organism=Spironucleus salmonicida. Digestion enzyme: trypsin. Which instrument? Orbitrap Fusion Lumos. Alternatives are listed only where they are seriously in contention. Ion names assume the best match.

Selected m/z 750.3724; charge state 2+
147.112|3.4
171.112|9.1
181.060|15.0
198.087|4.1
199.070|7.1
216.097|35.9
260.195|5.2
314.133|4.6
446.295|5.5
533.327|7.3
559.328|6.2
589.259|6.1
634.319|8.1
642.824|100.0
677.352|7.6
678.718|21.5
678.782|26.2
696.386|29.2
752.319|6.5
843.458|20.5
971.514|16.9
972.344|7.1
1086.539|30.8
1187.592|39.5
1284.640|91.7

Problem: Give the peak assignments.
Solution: [(147.112, "y(1) +K"), (260.195, "y(2) +L"), (446.295, "y(4) +SV"), (533.327, "y(5) +S"), (696.386, "y(6) +Y"), (843.458, "y(7) +F"), (971.514, "y(8) +Q"), (1086.539, "y(9) +D"), (1187.592, "y(10) +T"), (1284.640, "y(11) +P"), (642.824, "y(11)(2+)"), (216.097, "b(2) +SQ"), (198.087, "b(2)-H2O"), (199.070, "b(2)-NH3"), (314.133, "int. PTD"), (589.259, "int. PTDQF"), (752.319, "int. PTDQFY")]

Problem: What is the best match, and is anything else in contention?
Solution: SQPTDQFYSSVLK
Confidence: firm, 99%
Could also be: none

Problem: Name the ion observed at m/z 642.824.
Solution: m/z 642.824: y(11)(2+), the last 11 residues (PTDQFYSSVLK), charge 2+.